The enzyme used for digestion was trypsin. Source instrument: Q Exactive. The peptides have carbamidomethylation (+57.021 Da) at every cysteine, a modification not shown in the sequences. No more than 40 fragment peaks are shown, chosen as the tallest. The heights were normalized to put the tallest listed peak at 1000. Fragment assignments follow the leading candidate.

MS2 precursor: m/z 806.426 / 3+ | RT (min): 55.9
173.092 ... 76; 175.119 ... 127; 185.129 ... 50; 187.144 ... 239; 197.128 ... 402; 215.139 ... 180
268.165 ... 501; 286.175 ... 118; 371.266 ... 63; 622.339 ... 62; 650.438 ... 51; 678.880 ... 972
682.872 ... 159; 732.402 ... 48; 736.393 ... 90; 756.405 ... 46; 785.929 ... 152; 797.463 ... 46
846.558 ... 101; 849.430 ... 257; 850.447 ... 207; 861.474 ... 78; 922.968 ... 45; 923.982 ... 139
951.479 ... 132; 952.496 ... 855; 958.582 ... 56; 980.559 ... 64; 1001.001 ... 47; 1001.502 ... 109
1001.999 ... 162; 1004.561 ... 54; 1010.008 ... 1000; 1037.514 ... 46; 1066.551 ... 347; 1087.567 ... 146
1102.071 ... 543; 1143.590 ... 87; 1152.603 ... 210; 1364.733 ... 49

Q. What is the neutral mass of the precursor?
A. Mass (neutral) 2416.256 Da, computed as (m/z − 1.00728) × 3.

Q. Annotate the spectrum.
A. y1 = 175.119, y7 = 861.474, y9 = 1087.567, y10++ = 622.339, y11++ = 678.880, y12++ = 736.393, y13++ = 785.929, y14++ = 850.447, y15++ = 923.982, y16++ = 952.496, y17++ = 1010.008, y18++ = 1066.551, y19++ = 1102.071, y20++ = 1152.603, b2 = 215.139, b3 = 286.175, y17-H2O++ = 1001.001, y17-NH3++ = 1001.502, y20-H2O++ = 1143.590, b2-H2O = 197.128, b3-H2O = 268.165, a2 = 187.144, int. TA = 173.092, int. AI = 185.129, y17-NH3++ isotope = 1001.999

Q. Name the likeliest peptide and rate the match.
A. {"ITAIDGFEVDIRPEAHLAFFR": 0.99}

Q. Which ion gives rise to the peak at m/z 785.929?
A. The signal at m/z 785.929 corresponds to y13++, namely the last 13 residues (VDIRPEAHLAFFR), charge 2+.

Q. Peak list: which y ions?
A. y1, y7, y9, y10, y11, y12, y13, y14, y15, y16, y17, y18, y19 and y20.

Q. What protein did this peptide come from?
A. D-3-phosphoglycerate dehydrogenase (serA, Q0RDI9), residues 439 to 459.

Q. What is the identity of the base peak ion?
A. m/z 1010.008 is y17++: the last 17 residues (DGFEVDIRPEAHLAFFR), charge 2+.